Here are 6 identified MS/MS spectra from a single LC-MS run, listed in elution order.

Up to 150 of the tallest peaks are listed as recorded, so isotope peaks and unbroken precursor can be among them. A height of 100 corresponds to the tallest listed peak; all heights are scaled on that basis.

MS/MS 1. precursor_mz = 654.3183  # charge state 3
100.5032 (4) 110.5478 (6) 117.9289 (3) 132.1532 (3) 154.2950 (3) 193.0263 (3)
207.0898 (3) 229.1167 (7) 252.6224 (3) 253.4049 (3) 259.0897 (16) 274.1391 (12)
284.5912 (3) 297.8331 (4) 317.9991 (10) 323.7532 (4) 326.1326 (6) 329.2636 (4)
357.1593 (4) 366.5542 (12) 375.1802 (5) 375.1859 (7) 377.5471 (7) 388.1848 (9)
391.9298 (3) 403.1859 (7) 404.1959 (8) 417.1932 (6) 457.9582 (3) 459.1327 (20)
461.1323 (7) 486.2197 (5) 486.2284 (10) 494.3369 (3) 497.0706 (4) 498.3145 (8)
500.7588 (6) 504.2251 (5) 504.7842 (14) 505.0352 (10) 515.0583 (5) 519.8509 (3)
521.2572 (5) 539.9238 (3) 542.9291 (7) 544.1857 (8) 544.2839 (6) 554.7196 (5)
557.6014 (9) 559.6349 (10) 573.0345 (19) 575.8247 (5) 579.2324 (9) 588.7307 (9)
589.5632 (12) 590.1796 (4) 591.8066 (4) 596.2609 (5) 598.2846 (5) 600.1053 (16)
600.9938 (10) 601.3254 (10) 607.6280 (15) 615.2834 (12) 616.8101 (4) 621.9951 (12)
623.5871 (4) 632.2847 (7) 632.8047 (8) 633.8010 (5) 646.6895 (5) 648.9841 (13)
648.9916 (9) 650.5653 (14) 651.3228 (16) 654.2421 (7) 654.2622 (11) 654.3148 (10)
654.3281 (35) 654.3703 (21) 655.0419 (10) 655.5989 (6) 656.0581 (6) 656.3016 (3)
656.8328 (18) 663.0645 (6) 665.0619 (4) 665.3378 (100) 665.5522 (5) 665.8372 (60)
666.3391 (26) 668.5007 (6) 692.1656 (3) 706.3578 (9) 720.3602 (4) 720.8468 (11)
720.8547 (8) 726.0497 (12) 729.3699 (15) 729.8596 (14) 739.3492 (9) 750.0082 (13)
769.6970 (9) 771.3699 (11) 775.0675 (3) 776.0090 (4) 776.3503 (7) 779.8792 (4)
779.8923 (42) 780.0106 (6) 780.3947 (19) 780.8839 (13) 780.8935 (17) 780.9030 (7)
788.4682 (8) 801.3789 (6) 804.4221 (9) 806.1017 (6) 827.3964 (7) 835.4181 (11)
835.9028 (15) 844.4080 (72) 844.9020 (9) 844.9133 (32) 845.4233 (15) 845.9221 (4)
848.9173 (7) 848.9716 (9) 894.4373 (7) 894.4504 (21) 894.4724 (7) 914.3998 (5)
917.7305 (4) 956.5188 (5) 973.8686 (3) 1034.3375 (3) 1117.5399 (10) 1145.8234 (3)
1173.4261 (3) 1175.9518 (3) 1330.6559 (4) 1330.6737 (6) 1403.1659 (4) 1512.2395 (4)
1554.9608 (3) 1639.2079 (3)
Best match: SSVETQPAEEVRKDKEE - 0.90
Error: -2.8 ppm | Backbone bonds with an ion: 6 of 16 | From protein: Band 4.1-like protein 2 (Epb41l2, O70318) | Taxon: Mus musculus
Ion assignments: y2-H2O at 259.0897; b3 at 274.1391; a4 at 375.1859; b4 at 403.1859; b5-H2O at 486.2197; b5 at 504.2251; y10^2+ at 616.8101; b6 at 632.2847; y11-NH3^2+ at 656.8328; y11^2+ at 665.3378; y11^2+ 13C at 665.8372; y11^2+ 13C2 at 666.3391; y12-H2O^2+ at 720.3602; y12-NH3^2+ at 720.8547; y12^2+ at 729.3699; y13-NH3^2+ at 771.3699; y13^2+ at 779.8923; y13^2+ 13C at 780.3947; y13^2+ 13C2 at 780.8935; y13^2+ 13C2 at 780.9030; y6 at 804.4221; y14-H2O^2+ at 835.4181; y14-NH3^2+ at 835.9028; y14^2+ at 844.4080; y14^2+ 13C at 844.9020; y14^2+ 13C at 844.9133

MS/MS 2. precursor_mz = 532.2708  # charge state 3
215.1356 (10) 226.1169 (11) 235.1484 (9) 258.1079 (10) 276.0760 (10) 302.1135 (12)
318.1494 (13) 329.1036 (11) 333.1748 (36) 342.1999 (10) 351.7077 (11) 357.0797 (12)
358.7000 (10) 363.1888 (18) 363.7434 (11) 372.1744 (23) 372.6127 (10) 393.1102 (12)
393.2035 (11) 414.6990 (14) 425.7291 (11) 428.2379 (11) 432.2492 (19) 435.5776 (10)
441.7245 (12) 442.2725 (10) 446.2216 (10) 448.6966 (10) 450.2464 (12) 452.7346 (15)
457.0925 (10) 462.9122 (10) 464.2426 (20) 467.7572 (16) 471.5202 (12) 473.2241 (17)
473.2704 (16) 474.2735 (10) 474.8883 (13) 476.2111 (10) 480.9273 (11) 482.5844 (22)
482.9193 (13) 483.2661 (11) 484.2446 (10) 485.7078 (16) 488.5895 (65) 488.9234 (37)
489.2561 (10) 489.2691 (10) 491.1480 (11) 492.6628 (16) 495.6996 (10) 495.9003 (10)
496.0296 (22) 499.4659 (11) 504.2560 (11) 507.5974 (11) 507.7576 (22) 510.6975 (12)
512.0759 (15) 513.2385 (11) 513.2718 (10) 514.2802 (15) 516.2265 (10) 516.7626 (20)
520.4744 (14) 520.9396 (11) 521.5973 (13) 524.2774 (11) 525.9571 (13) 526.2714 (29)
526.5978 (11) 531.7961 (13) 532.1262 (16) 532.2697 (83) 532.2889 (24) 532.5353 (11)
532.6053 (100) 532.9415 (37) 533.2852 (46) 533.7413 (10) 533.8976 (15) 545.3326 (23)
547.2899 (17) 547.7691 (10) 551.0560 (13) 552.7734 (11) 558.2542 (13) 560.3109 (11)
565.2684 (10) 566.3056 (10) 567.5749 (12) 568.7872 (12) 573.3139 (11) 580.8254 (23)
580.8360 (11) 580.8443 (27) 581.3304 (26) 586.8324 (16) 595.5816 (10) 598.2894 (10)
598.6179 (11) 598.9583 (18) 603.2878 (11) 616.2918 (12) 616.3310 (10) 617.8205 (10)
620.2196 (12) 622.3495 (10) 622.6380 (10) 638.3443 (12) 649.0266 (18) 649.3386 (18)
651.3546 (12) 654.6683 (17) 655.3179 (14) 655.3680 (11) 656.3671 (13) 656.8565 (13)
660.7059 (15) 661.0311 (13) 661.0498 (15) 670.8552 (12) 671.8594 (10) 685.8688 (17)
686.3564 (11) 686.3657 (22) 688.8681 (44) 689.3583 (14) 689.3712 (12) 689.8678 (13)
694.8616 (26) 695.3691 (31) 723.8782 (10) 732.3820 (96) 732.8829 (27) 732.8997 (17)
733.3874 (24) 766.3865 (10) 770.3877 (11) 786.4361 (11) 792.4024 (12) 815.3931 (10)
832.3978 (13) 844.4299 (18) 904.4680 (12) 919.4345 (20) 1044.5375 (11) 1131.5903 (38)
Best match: MSTDKKTEEIVKEG - 0.99
Error: -0.9 ppm | Backbone bonds with an ion: 9 of 13 | From protein: Acyl-coenzyme A diphosphatase NUDT19 (Nudt19, P11930) | Taxon: Mus musculus
Ion assignments: b3-H2O at 302.1135; y3 at 333.1748; int EIV at 342.1999; int EEI at 372.1744; y7-H2O^2+ at 393.2035; y4 at 432.2492; y8^2+ at 452.7346; int TEEI at 473.2241; int TDKK at 473.2704; int TDKK 13C at 474.2735; y13^3+ at 488.5895; y13^3+ 13C at 488.9234; y13^3+ 13C2 at 489.2561; parent-H2O^3+ at 526.2714; parent-NH3^3+ at 526.5978; parent^3+ at 532.2697; parent^3+ 13C at 532.6053; parent^3+ 13C2 at 532.9415; y5 at 545.3326; y10^2+ at 580.8254; y10^2+ 13C at 581.3304; y11^2+ at 638.3443; y6-H2O at 656.3671; y12^2+ at 688.8681; y12^2+ 13C at 689.3712; y12^2+ 13C2 at 689.8678; y13-NH3^2+ at 723.8782; y13^2+ at 732.3820; y13^2+ 13C at 732.8829; y13^2+ 13C2 at 733.3874; b7 at 792.4024; y8 at 904.4680

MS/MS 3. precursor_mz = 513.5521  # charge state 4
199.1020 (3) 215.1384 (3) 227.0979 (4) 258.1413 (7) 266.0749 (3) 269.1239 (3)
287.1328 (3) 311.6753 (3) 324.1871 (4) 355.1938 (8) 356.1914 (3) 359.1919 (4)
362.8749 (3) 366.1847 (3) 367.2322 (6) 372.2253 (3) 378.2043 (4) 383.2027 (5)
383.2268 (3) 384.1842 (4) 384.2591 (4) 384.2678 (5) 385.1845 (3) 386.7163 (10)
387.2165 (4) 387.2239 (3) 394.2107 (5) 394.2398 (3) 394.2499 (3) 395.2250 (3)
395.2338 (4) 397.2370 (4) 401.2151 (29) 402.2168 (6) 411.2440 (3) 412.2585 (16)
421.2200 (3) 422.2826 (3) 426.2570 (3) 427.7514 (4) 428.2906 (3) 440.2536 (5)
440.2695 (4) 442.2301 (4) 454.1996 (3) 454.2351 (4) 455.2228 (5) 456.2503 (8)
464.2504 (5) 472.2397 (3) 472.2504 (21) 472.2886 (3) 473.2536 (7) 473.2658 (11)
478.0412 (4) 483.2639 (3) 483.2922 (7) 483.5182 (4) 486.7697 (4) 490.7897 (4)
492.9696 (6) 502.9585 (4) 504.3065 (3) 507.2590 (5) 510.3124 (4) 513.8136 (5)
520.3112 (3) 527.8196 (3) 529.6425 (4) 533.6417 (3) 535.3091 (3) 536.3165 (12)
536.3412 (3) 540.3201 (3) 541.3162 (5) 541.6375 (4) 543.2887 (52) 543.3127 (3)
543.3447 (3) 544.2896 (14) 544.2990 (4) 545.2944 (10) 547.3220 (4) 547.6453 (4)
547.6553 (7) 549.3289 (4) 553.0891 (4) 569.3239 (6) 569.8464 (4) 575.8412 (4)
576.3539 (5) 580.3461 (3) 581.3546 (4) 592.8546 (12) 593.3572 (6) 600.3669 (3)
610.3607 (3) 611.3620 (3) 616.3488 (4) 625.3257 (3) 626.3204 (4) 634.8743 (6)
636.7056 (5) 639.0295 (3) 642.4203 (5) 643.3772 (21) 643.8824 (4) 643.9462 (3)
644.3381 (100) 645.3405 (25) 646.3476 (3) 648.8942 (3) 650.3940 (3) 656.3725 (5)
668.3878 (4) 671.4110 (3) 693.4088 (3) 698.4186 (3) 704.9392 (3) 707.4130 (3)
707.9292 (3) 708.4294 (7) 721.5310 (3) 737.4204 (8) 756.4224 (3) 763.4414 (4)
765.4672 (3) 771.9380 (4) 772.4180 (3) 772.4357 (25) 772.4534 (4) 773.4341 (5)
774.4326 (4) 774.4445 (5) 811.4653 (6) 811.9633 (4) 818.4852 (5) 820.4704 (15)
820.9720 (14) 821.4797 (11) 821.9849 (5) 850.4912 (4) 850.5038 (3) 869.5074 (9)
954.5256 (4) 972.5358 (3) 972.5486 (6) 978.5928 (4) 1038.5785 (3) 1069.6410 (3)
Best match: KSPVPEKTLVSLKTAAPER - 0.99
Error: +0.3 ppm | Backbone bonds with an ion: 13 of 18 | From protein: Ladinin-1 (Lad1, P57016) | Taxon: Mus musculus
Ion assignments: int TL at 215.1384; y2-NH3 at 287.1328; int EKT at 359.1919; int KTAA at 372.2253; y7-NH3^2+ at 378.2043; y3-H2O at 383.2027; y3-NH3 at 384.1842; a4 at 384.2591; y7^2+ at 386.7163; y7^2+ 13C at 387.2165; b4-H2O at 394.2499; b4-NH3 at 395.2250; y3 at 401.2151; y3 13C at 402.2168; b4 at 412.2585; y4-H2O at 454.2351; y4-NH3 at 455.2228; y4 at 472.2504; y4 13C at 473.2536; y9^2+ at 486.7697; b9^2+ at 490.7897; y10^2+ at 536.3165; b10^2+ at 540.3201; y5 at 543.2887; y5 13C at 544.2896; y5 13C2 at 545.2944; y15^3+ at 547.3220; y15^3+ 13C at 547.6553; y16^3+ at 580.3461; y11^2+ at 592.8546; y11^2+ 13C at 593.3572; y6-H2O at 626.3204; y12-NH3^2+ at 634.8743; y12^2+ at 643.3772; y12^2+ 13C at 643.8824; y6 at 644.3381; y6 13C at 645.3405; y6 13C2 at 646.3476; y13-H2O^2+ at 698.4186; y13^2+ at 707.4130; y14-NH3^2+ at 763.4414; y14^2+ at 771.9380; y7 at 772.4357; y7 13C at 773.4341; y7 13C2 at 774.4326; y7 13C2 at 774.4445; y15-H2O^2+ at 811.4653; y15-H2O^2+ 13C at 811.9633; y15^2+ at 820.4704; y15^2+ 13C at 820.9720; y15^2+ 13C2 at 821.4797; y15^2+ 13C3 at 821.9849; y9-H2O at 954.5256; y9 at 972.5486

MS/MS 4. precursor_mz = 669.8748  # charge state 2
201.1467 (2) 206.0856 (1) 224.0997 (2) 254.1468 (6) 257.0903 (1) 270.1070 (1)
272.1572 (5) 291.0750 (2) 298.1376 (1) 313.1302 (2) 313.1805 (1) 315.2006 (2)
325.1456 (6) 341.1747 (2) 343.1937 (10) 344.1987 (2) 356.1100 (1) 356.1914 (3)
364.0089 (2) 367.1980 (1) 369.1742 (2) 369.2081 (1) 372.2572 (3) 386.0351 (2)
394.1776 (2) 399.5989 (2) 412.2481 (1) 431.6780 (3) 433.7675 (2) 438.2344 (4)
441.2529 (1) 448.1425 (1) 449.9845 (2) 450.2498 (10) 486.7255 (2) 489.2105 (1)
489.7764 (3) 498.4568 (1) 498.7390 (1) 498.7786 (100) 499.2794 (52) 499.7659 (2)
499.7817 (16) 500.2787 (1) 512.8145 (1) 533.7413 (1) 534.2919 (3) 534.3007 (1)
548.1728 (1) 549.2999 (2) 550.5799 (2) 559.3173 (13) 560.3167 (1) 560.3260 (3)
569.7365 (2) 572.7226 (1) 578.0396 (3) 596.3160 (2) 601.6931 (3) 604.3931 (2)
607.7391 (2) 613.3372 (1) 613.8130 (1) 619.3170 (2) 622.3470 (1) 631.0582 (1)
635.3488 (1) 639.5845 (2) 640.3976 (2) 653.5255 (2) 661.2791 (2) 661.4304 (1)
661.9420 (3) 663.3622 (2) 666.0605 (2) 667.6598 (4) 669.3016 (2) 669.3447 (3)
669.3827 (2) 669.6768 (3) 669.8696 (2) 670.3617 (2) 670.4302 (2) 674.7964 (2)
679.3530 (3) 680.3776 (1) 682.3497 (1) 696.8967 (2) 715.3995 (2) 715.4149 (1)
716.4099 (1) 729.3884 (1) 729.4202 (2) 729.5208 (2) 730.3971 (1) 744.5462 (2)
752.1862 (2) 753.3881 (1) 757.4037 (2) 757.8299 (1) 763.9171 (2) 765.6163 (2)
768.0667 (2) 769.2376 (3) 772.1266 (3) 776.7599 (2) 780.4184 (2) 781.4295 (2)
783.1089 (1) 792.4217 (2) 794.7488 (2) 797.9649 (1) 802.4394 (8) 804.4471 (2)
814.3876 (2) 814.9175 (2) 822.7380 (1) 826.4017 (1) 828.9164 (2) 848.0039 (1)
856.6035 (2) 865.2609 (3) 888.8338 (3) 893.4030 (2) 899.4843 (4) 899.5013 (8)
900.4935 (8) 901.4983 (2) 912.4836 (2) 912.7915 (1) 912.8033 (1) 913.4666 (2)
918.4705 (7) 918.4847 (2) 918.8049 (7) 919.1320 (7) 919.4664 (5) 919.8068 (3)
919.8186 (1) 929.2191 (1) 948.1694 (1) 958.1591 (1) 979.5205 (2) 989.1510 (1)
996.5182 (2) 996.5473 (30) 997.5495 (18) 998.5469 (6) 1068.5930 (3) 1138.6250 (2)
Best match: VTAAPPSGVPSSIR - 0.99
Error: +3.5 ppm | Backbone bonds with an ion: 7 of 13 | From protein: Diphosphoinositol polyphosphate phosphohydrolase 2 (Nudt4, Q8R2U6) | Taxon: Mus musculus
Ion assignments: b3-H2O at 254.1468; b3 at 272.1572; a4 at 315.2006; b4 at 343.1937; b4 13C at 344.1987; int PPSGV at 438.2344; y9^2+ at 450.2498; y10-H2O^2+ at 489.7764; y10^2+ at 498.7786; y10^2+ 13C at 499.2794; y10^2+ 13C2 at 499.7817; y10^2+ 13C3 at 500.2787; y11^2+ at 534.2919; y5 at 559.3173; y5 13C at 560.3167; y5 13C at 560.3260; parent^2+ at 669.8696; y7 at 715.3995; b9 at 780.4184; y8 at 802.4394; y9 at 899.5013; y10-NH3 at 979.5205; y10 at 996.5473; y10 13C at 997.5495; y10 13C2 at 998.5469; y12 at 1138.6250

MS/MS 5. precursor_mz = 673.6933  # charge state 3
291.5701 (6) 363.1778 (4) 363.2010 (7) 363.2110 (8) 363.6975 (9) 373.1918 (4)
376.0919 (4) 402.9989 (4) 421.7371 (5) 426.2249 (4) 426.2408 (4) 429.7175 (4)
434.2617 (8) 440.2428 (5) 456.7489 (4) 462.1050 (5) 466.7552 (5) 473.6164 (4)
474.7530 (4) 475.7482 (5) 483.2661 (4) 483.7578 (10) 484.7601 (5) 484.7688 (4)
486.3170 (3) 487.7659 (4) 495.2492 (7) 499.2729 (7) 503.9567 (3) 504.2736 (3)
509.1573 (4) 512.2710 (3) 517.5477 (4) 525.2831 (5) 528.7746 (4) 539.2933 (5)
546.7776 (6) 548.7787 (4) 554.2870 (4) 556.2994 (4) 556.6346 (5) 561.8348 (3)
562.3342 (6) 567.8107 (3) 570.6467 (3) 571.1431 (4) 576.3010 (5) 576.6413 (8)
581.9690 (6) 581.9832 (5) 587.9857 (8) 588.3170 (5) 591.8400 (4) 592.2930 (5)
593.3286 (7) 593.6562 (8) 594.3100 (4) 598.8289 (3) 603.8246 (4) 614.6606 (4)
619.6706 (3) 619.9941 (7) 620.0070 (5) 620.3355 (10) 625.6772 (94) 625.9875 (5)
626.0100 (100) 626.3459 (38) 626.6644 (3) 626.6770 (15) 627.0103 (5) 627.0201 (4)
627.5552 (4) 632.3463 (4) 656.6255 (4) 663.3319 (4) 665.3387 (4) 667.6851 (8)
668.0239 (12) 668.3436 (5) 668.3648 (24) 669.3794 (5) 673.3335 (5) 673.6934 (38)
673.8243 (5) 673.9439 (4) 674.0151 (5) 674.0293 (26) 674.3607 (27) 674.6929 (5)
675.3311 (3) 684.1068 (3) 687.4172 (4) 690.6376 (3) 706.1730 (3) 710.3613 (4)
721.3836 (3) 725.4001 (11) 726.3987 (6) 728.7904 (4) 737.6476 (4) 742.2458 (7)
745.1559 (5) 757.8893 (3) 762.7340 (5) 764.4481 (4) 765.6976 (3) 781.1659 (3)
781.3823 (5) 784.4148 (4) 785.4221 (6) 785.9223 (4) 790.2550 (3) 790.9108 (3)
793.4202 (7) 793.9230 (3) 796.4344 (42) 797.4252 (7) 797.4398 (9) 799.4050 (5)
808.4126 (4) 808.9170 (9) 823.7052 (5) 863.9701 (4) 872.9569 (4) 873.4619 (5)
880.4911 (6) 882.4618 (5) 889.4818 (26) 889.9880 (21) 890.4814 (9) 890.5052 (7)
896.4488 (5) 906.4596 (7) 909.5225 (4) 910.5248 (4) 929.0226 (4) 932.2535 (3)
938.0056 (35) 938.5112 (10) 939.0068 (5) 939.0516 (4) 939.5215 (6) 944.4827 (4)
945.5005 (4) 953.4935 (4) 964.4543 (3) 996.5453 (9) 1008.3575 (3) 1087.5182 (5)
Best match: GSPPLKEWQSLAGPHSSKL - 0.99
Error: -0.2 ppm | Backbone bonds with an ion: 10 of 18 | From protein: Peroxisomal bifunctional enzyme (Ehhadh, Q9DBM2) | Taxon: Mus musculus
Ion assignments: int AGPH at 363.1778; y7^2+ at 363.2010; y4 at 434.2617; b9^2+ at 512.2710; b10-H2O^2+ at 546.7776; y5-NH3 at 554.2870; b6-H2O at 562.3342; y16^3+ at 593.3286; y17^3+ at 625.6772; y17^3+ 13C at 626.0100; y17^3+ 13C2 at 626.3459; y17^3+ 13C3 at 626.6770; parent-H2O^3+ at 667.6851; parent-NH3^3+ at 668.0239; y6 at 668.3648; parent^3+ at 673.6934; y7 at 725.4001; y7 13C at 726.3987; y14^2+ at 784.4148; b15^2+ at 793.4202; b15^2+ 13C at 793.9230; y8 at 796.4344; y8 13C at 797.4398; y16-H2O^2+ at 880.4911; y16^2+ at 889.4818; y16^2+ 13C at 889.9880; y9 at 909.5225; y9 13C at 910.5248; y17-H2O^2+ at 929.0226; y17^2+ at 938.0056; y17^2+ 13C at 938.5112; y17^2+ 13C2 at 939.0068; b18^2+ at 944.4827; y10 at 996.5453

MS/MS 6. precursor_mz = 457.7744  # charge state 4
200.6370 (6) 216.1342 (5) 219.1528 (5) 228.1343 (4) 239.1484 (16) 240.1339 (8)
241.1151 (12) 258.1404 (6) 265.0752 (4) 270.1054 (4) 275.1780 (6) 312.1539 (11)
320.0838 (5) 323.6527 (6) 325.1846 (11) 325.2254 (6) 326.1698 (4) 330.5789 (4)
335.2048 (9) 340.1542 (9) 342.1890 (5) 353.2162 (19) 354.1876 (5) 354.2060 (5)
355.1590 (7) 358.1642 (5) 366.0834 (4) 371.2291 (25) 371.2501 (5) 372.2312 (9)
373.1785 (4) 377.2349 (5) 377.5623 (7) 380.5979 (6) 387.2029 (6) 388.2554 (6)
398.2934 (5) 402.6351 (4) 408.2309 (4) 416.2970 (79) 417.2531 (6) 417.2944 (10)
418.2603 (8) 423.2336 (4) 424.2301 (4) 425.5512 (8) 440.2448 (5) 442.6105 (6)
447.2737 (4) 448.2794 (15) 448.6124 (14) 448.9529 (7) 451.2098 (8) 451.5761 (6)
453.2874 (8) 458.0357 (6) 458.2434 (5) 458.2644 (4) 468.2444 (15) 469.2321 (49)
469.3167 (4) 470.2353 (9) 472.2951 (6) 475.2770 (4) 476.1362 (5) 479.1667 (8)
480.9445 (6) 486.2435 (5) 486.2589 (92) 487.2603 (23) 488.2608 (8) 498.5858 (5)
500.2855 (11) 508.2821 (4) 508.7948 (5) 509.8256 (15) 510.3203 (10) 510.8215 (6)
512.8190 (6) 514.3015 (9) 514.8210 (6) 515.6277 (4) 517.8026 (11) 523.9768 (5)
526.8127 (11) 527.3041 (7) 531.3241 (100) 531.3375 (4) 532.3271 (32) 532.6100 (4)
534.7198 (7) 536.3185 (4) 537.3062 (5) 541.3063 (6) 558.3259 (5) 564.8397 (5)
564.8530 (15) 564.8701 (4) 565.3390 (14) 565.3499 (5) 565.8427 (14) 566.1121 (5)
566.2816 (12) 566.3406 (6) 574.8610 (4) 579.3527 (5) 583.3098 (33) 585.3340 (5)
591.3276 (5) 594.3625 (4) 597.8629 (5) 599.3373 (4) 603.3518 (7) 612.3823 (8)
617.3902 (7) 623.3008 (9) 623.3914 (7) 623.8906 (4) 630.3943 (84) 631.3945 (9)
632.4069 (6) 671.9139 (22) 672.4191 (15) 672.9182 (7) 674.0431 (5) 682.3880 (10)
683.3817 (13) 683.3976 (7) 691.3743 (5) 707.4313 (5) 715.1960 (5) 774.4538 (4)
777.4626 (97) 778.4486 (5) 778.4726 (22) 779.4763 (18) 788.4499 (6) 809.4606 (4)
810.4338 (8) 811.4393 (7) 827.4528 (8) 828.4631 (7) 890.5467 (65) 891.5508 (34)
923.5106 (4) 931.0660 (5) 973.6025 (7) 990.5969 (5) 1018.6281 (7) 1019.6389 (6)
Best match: KELDPVQKLFVDKIR - 0.99
Error: +3.6 ppm | Backbone bonds with an ion: 12 of 14
Ion assignments: int VQ at 228.1343; b2-H2O at 240.1339; b2-NH3 at 241.1151; b2 at 258.1404; int DPV at 312.1539; int PVQ at 325.1846; int LDP at 326.1698; b3-H2O at 353.2162; b3-NH3 at 354.2060; int ELD at 358.1642; b3 at 371.2291; b3 13C at 372.2312; y3 at 416.2970; y11^3+ at 448.2794; y11^3+ 13C at 448.6124; a4 at 458.2644; b4-H2O at 468.2444; b4-NH3 at 469.2321; int VQKL at 469.3167; b4-NH3 13C at 470.2353; b4 at 486.2589; b4 13C at 487.2603; b4 13C2 at 488.2608; y8^2+ at 509.8256; b13^3+ at 514.3015; b9-NH3^2+ at 517.8026; y4 at 531.3241; y4 13C at 532.3271; y9-H2O^2+ at 564.8530; y9-NH3^2+ at 565.3390; y9-H2O^2+ 13C at 565.3499; y9-NH3^2+ 13C at 565.8427; b5-NH3 at 566.2816; y9-NH3^2+ 13C2 at 566.3406; b5 at 583.3098; b10-NH3^2+ at 591.3276; y5-H2O at 612.3823; y10^2+ at 623.3914; y10^2+ 13C at 623.8906; y5 at 630.3943; y5 13C at 631.3945; y11^2+ at 671.9139; y11^2+ 13C at 672.4191; y11^2+ 13C2 at 672.9182; b6 at 682.3880; b6 13C at 683.3976; y6 at 777.4626; y6 13C at 778.4726; y6 13C2 at 779.4763; b7 at 810.4338; b7 13C at 811.4393; y7 at 890.5467; y7 13C at 891.5508; y8 at 1018.6281; y8 13C at 1019.6389

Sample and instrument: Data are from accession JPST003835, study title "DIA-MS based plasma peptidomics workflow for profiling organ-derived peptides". The sample was taken from Mus musculus. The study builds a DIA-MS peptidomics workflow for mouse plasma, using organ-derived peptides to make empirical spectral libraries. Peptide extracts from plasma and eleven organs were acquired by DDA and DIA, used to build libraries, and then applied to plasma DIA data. Keep in mind that nobody digested this sample with a protease before measuring it. Note that the instrument was timsTOF HT.